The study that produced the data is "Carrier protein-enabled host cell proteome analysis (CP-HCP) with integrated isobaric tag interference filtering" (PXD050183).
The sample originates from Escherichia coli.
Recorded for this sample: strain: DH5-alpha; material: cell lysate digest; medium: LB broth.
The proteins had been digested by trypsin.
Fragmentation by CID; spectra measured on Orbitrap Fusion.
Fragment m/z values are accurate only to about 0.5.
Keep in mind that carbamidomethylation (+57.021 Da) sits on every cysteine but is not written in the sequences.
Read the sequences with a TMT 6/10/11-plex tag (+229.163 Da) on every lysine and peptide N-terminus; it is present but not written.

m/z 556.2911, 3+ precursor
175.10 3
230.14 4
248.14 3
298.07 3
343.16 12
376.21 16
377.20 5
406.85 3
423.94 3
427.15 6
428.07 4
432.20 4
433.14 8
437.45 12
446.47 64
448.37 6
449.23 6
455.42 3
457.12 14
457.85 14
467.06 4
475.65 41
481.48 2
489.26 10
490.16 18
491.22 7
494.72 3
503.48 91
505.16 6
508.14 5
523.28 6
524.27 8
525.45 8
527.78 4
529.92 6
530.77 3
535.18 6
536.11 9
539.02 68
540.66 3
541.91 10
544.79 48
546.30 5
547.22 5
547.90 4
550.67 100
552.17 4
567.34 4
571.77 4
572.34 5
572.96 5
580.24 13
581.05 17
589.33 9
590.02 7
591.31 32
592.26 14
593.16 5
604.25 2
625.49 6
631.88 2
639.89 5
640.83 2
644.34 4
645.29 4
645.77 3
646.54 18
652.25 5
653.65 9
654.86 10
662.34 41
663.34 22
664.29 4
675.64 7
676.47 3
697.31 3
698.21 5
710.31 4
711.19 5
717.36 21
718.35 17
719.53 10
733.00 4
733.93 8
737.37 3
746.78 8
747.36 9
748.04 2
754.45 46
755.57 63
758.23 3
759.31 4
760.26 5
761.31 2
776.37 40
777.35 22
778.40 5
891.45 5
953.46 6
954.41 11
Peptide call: FFTEHNATFPAR
Certainty: confident
Chemical formula: C75[13C]4H112N19[15N]O20 | Theoretical neutral mass: 1665.8466 Da | Matched intensity: 43% | From protein: 2-iminobutanoate/2-iminopropanoate deaminase (ridA, P0AF93) | Location: 94-105 | Organism: Escherichia coli | Observed mass: 1665.851 Da | Peptide ends: one end was not made by the enzyme | Stretches of unproven order: T3-E4, P10-A11
Ions assigned:
503.48	b6 2+
539.02	b7 2+
446.47	b5 2+
754.45	b4
662.34	y6
776.37	y7
591.31	y5
777.35	y7 isotope
663.34	y6 isotope
490.16	y4
592.26	y5 isotope
457.12	y8 2+
580.24	b8-H2O 2+
343.16	y3
589.33	b8 2+
747.36	b11 2+
524.27	b2
491.22	y4 isotope
891.45	b5
645.77	y11 2+
175.10	y1